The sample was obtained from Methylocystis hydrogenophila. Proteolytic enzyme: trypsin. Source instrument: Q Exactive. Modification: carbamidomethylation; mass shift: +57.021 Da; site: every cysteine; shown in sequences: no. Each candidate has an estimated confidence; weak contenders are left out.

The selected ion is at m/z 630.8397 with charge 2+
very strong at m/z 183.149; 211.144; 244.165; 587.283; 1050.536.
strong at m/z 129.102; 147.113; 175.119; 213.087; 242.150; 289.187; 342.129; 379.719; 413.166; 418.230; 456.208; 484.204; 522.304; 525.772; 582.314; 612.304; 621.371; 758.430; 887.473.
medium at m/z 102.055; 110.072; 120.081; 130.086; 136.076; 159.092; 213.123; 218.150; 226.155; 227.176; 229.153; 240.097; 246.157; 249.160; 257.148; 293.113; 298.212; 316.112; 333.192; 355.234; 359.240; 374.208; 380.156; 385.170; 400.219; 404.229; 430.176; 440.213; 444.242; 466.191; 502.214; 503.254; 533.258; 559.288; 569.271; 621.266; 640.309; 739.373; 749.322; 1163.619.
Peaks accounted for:
m/z 175.12: y1+
m/z 246.16: y2+
m/z 359.24: y3+
m/z 522.30: y4+
m/z 621.37: y5+
m/z 758.43: y6+
m/z 379.72: y6++
m/z 887.47: y7+
m/z 444.24: y7++
m/z 1050.54: y8+
m/z 525.77: y8++
m/z 1163.62: y9+
m/z 582.31: y9++
m/z 211.14: b2+
m/z 374.21: b3+
m/z 503.25: b4+
m/z 640.31: b5+
m/z 739.37: b6+
m/z 183.15: a2+
m/z 293.11: int YE
m/z 102.06: immonium E
m/z 110.07: immonium H
m/z 136.08: immonium Y
Candidate sequences:
- PLYEHVYLAR - confident
Molecular formula: C60H89N15O15
Mass error: -1.1 ppm
Share of listed intensity explained: 44%
Cleavages seen: 9 of 9
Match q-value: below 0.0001
Protein: Small ribosomal subunit protein bS6 (rpsF, A0A3G8M8W6)
Residues: 2-11
Order not shown by the fragments: none